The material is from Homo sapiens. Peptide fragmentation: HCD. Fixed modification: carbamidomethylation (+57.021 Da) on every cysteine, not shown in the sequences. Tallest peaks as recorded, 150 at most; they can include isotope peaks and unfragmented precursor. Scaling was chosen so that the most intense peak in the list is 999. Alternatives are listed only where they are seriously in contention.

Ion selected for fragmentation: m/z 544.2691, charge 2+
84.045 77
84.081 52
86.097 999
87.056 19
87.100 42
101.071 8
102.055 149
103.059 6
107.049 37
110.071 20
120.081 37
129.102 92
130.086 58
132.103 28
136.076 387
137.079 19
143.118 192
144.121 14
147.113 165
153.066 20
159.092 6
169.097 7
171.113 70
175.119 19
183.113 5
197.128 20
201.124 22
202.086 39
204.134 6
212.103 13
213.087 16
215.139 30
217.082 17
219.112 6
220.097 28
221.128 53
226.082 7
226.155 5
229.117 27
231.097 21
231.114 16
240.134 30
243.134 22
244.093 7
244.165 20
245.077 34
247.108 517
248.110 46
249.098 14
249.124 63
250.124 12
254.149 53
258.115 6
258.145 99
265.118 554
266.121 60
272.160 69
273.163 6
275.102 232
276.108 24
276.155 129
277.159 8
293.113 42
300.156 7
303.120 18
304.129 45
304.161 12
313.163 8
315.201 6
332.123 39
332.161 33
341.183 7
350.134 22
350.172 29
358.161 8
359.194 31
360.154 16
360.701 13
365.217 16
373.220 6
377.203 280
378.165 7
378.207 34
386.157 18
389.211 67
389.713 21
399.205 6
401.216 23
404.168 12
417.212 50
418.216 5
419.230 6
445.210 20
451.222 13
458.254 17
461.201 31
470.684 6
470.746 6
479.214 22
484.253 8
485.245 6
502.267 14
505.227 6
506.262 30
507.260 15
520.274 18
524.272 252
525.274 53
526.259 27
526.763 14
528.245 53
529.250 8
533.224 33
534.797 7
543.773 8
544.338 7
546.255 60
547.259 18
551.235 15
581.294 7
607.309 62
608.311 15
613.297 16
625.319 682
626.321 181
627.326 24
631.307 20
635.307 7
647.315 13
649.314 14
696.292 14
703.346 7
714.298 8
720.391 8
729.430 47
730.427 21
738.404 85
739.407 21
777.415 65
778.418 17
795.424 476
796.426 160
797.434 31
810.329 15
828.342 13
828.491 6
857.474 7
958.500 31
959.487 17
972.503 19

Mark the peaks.
immonium L/I 86.097, y(5) 625.319, a(2) 265.118, y(7) 795.424, immonium Y 136.076, y(3) 377.203, y(4) 524.272, b(2)-H2O 275.102, internal-GL-CO 143.118, y(5) M+1 626.321, y(1) 147.113, y(7) M+1 796.426, a(1) 102.055, y(2) 276.155, y(2)-H2O 258.145, y(1)-H2O 129.102, y(6) 738.404, immonium E-H2O 84.045, internal-GL 171.113, internal-GLT 272.160, y(7)-H2O^2+ 389.211, y(7)-H2O 777.415, internal-TF 249.124, y(5)-H2O 607.309, a(2) M+1 266.121, b(5)-H2O 546.255, y(1)-NH3 130.086, internal-GLT-H2O 254.149, internal-TF-CO 221.128, y(4) M+1 525.274, immonium K-NH3 84.081, immonium L/I M+1 87.100, b(2) 293.113, b(3)-H2O 332.123, immonium F 120.081, y(3) M+1 378.207, internal-TFT-H2O 332.161, y(3)-H2O 359.194, y(7) M+2 797.434, internal-LT 215.139, y(4)-H2O 506.262, internal-TFT 350.172, b(2)-H2O M+1 276.108, y(5) M+2 627.326, internal-TFTE 479.214, b(3) 350.134, y(6) M+1 739.407, internal-TE 231.097, y(7)-H2O^2+ M+1 389.713, internal-LT-H2O 197.128, b(4)-H2O 445.210, immonium Y M+1 137.079, b(5)-H2O M+1 547.259, y(7)-H2O M+1 778.418, internal-TE-H2O 213.087, internal-FTE-H2O 360.154, internal-TF-H2O 231.114, y(4)-H2O M+1 507.260, y(5)-H2O M+1 608.311, internal-GL-CO M+1 144.121, y(6)-H2O^2+ 360.701, y(5)-H2O^2+ 304.161, y(2) M+1 277.159, y(5)^2+ 313.163, y(6)-H2O 720.391, internal-FTE 378.165, internal-GLTF 419.230, y(8)-H2O^2+ 470.746, a(1) M+1 103.059, internal-GLT M+1 273.163

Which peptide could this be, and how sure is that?
1. EYGLTFTEK | high, 99%

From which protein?
Non-selective voltage-gated ion channel VDAC1 (VDAC1, P21796), residues 66 to 74 (shared; other genes: 1).

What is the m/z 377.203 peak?
The ion y(3) accounts for m/z 377.203: the last 3 residues (TEK), charge 1+.

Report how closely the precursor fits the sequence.
We calculate m/z 544.2689, so the error is +0.3 ppm.